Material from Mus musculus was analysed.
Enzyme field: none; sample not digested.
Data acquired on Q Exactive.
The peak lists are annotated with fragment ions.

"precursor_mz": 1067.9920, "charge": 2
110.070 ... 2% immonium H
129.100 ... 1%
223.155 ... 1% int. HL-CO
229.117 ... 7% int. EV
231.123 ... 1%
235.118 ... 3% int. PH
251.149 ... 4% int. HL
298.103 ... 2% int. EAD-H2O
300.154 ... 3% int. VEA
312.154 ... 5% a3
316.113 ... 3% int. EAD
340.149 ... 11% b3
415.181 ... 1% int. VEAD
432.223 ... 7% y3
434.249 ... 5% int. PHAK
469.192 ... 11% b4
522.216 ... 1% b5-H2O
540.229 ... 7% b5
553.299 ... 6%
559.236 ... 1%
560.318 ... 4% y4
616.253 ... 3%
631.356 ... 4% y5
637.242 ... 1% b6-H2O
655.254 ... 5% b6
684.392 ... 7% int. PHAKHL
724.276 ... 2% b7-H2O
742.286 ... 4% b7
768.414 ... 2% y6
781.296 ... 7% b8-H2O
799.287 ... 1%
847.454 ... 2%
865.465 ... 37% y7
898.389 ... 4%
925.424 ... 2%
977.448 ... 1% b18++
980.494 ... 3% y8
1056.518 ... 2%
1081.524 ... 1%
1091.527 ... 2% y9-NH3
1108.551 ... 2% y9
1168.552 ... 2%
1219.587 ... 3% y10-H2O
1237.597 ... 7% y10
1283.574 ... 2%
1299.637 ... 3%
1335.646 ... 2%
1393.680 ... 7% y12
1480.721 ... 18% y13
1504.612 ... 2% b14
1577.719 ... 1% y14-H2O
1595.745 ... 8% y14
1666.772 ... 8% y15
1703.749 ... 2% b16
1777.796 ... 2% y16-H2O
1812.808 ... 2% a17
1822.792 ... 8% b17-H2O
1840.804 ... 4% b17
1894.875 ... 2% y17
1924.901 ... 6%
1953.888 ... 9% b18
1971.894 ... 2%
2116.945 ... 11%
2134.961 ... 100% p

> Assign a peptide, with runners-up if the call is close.
1) [Gln->pyro-Glu]-QEVEADSGVEQDPHAKHLY (99%)

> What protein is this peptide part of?
Thioredoxin domain-containing protein 5 (Txndc5, Q91W90), residues 34 to 52.

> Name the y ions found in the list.
y3, y4, y5, y6, y7, y8, y9, y10, y12, y13, y14, y15 and y17.

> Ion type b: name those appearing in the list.
b3, b4, b5, b6, b7, b14, b16, b17 and b18.